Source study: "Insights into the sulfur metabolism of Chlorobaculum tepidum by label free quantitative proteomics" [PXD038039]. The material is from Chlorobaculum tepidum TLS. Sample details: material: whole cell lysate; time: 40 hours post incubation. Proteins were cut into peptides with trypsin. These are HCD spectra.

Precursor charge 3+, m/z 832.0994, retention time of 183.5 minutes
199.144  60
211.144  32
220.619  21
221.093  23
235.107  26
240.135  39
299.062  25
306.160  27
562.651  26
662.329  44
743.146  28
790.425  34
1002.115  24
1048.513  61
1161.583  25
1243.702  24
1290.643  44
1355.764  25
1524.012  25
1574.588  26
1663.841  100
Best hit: VVLDFEKPLYELEEKLNEMR [90%]
Modifications: none
Calculated mass: 2493.2825 Da
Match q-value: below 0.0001
From protein: Acetyl-coenzyme A carboxylase carboxyl transferase subunit alpha (accA, Q8KG09)
Explained peaks:
ion	m/z
b_2	199.144
int. PL	211.144
y_2	306.160
y_5	662.329
y_6	790.425
y_8	1048.513
y_9	1161.583
y_10	1290.643
y_13	1663.841